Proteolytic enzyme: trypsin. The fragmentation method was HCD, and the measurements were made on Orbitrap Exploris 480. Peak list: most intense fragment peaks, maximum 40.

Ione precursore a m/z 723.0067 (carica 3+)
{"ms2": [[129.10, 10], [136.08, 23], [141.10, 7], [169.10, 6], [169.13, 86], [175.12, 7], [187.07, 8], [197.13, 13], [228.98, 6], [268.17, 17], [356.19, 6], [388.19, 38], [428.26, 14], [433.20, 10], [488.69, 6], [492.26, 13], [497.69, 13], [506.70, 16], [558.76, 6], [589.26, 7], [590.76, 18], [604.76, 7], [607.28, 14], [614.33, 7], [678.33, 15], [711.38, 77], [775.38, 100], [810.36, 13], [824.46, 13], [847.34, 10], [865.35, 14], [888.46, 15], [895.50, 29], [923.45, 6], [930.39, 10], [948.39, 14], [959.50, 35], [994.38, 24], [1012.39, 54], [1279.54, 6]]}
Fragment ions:
ion	m/z
immonium Y	136.08
internal-PA-CO	141.10
internal-PA	169.10
internal-PV-CO	169.13
y1	175.12
b2	187.07
internal-PV	197.13
internal-PVA	268.17
y7-CH4SO 2+	356.19
y7 2+	388.19
y4-CH4SO	428.26
y4	492.26
b8-H2O 2+	497.69
b8 2+	506.70
b5-H2O	589.26
b10 2+	604.76
y6-CH4SO	614.33
y6	678.33
y7-CH4SO	711.38
y7	775.38
y8-CH4SO	824.46
b7-H2O	847.34
b7	865.35
y8	888.46
y9-CH4SO	895.50
b8-CH4SO	948.39
y9	959.50
b8-H2O	994.38
b8	1012.39
b11	1279.54
Candidate: EGYKEEEM[Oxidation]PVALPADGM[Oxidation]IR (secure, 99%)
Formula: C92H147N23O33S2 | Calculated mass: 2165.9973 Da | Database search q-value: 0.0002 | Stretches of unproven order: E1-G2, Y3-E7, P9-V10, A14-D15, G16-I18